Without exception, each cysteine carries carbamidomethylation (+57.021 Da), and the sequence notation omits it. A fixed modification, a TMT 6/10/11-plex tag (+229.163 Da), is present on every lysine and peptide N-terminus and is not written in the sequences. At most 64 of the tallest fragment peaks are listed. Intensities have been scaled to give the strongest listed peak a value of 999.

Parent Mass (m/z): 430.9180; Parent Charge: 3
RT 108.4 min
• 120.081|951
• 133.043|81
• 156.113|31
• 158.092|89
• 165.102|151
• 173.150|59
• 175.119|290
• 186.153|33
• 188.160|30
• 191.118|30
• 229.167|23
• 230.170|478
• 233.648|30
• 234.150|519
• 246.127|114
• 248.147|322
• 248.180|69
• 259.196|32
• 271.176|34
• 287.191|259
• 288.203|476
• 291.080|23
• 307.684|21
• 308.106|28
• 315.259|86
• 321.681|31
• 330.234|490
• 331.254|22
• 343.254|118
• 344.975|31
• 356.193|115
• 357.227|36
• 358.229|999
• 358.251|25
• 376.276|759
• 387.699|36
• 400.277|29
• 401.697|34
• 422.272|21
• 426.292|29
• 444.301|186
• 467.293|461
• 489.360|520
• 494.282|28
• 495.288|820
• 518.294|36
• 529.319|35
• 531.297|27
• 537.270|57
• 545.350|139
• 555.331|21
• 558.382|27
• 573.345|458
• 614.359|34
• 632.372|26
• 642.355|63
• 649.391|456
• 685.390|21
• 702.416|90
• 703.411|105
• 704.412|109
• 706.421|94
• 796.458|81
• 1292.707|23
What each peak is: y1 = 376.276, y2 = 489.360, y3 = 649.391, y4 = 796.458, b1 = 287.191, b2 = 358.229, b3 = 495.288, b3^2+ = 248.147, b4 = 642.355, b4^2+ = 321.681, b5^2+ = 401.697, a1 = 259.196, a2 = 330.234, a3 = 467.293, a4 = 614.359, FC internal = 308.106, imm. F = 120.081, imm. C(cam) = 133.043, intact tag = 230.170
Shortlist:
- GAHFCLK | near certain
PTMs: only the fixed ones
Monoisotopic mass: 1289.7320 Da
Share of listed intensity explained: 63%
Measured neutral mass: 1289.732 Da

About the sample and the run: The sample was sourced from Homo sapiens. Recorded for this sample: material: lung tissue; clinical group: never-smoker lung adenocarcinoma without EGFR or ALK alteration; extract: tryptic peptides, high-pH reversed-phase fraction, global proteome; fraction: 19. Digested with trypsin. Instrument = Q Exactive; fragmentation = HCD.